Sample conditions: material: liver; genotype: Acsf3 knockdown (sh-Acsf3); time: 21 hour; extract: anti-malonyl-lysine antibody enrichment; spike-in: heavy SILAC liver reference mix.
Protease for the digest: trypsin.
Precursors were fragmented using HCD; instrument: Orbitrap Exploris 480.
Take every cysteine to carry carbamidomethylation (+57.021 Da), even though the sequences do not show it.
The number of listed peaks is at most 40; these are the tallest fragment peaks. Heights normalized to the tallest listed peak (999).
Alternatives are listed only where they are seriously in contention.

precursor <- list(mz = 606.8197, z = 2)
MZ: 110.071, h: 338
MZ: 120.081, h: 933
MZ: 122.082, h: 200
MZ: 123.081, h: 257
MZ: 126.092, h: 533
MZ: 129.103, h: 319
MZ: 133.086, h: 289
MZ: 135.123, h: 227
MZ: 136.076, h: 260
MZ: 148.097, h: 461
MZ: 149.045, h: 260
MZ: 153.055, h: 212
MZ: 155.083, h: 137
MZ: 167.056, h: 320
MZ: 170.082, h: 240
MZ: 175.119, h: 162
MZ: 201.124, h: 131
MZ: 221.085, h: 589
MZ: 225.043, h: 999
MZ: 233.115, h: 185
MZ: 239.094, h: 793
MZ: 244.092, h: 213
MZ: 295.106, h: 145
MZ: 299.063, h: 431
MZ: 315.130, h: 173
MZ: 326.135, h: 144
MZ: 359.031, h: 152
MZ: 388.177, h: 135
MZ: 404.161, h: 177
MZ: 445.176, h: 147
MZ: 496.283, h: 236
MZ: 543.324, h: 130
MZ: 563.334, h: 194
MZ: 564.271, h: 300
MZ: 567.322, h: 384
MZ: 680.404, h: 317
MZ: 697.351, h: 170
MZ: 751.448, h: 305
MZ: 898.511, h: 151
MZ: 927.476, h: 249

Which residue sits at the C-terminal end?
K = lysine.

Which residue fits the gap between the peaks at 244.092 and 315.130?
The two peaks differ by 71.038; this matches alanine (A), residue mass 71.037.

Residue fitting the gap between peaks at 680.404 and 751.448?
The two peaks differ by 71.044; this matches alanine (A), residue mass 71.037.

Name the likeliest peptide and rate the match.
QDAFALASQQK[+6.0201], probability 99%

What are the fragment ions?
496.283 is y4 | 567.322 is y5 +A | 680.404 is y6 +L | 751.448 is y7 +A | 898.511 is y8 +F | 244.092 is b2 +QD | 315.130 is b3 +A | 135.123 is y1-H2O | 445.176 is b4-NH3 | 120.081 is immonium F

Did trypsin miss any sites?
Missed sites: 0.

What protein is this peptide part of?
3-ketoacyl-CoA thiolase B, peroxisomal (Acaa1b, Q8VCH0), residues 199 to 209.

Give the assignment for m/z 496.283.
m/z 496.283 corresponds to y4, i.e. the last 4 residues (SQQK), charge 1+.

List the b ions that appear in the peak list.
b2 and b3.